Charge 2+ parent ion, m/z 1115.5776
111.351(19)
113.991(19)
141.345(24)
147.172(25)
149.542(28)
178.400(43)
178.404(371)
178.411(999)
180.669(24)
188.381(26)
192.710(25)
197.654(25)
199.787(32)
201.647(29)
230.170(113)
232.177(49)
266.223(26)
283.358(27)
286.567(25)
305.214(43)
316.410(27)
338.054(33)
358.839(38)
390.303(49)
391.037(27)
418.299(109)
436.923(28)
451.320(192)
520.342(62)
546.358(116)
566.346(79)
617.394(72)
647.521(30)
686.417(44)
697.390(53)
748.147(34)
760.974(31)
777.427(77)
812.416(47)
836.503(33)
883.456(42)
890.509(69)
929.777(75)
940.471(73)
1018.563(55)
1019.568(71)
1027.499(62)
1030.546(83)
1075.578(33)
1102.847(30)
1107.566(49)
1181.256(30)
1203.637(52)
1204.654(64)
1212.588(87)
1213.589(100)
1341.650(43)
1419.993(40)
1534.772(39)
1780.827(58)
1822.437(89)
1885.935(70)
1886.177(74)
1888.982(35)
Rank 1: (tmtpro)-LQAC(cam)LQGQSGADMDK(tmtpro) (confidence 0.99)
Formula: C80[13C]14H158N22[15N]4O31S2
Theoretical neutral mass: 2229.1379 Da
Precursor error: +1.2 ppm
Cleavages seen: 14 of 14
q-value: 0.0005
Stretches of unproven order: none
Peak assignments: [(451.320, "y(1) +K(tmtpro)"), (566.346, "y(2) +D"), (697.390, "y(3) +M"), (812.416, "y(4) +D"), (883.456, "y(5) +A"), (940.471, "y(6) +G"), (1027.499, "y(7) +S"), (1212.588, "y(9) +GQ"), (418.299, "b(1) +(tmtpro)-L"), (546.358, "b(2) +Q"), (617.394, "b(3) +A"), (777.427, "b(4) +C(cam)"), (890.509, "b(5) +L"), (1018.563, "b(6) +Q"), (1075.578, "b(7) +G"), (1203.637, "b(8) +Q"), (390.303, "a(1)"), (305.214, "whole tag"), (1213.589, "y(9) isotope")]

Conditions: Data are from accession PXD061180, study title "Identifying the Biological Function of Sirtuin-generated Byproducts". The sample under study is from Homo sapiens. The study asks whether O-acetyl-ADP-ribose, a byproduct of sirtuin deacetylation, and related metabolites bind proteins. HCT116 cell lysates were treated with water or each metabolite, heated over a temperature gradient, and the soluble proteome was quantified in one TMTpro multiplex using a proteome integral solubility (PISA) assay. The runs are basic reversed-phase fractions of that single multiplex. Experimental condition: strain: HCT116; material: cell lysate; extract: soluble fraction after 48-58 °C heat gradient; multiplexed treatments: water control, O-acetyl-ADP-ribose, ADP-ribose, nicotinamide, NAD, AMP (1 mM each). The digestion used trypsin. The instrument in this experiment was Orbitrap Fusion Lumos; ions were fragmented by HCD.